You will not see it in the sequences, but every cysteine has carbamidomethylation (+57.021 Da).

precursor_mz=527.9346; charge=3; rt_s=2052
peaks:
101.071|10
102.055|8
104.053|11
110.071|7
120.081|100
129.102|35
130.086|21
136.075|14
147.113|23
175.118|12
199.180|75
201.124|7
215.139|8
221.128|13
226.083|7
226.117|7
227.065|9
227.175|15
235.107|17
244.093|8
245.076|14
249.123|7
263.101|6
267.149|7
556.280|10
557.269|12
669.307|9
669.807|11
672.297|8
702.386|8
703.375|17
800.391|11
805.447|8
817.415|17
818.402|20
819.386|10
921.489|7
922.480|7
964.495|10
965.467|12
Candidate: LLQ[Deamidated]DFFNGRDLN[Deamidated]K
P(correct): 0.55
Other contenders: LLQDFFN[Deamidated]GRDLN[Deamidated]K, 0.20; LLQ[Deamidated]DFFN[Deamidated]GRDLNK, 0.15; LLQDFFNGRDLN[Deamidated]K via the M+1 peak, 0.10
Protein: Heat shock 70 kDa protein 1A (HSPA1A, P0DMV8)
Position in protein: 349-361
Protein's organism: Homo sapiens
Observed mass: 1580.782 Da
Marked peaks, assuming the first: 120.081 imm. F | 199.180 a2+ | 129.102 y1-H2O+ | 147.113 y1+ | 130.086 y1-NH3+ | 235.107 int DF-CO | 703.375 y6+ | 817.415 y7+ | 227.175 b2+ | 245.076 int Q[Deamidated]D | 800.391 y7-NH3+ | 669.807 y11-NH3++ | 556.280 y9++ | 669.307 y11-H2O++ | 263.101 int DF

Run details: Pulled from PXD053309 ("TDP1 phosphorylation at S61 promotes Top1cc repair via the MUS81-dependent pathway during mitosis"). Organism(s): Homo sapiens. Anti-FLAG immunoprecipitation of FLAG-TDP1 from MCF-7 cells; gel band reduced (TCEP), alkylated (iodoacetamide), in-gel trypsin digestion, C18 cleanup; label-free LC-MS/MS on a Q Exactive. Proteolysis: trypsin. Recorded with HCD fragmentation (instrument: Q Exactive).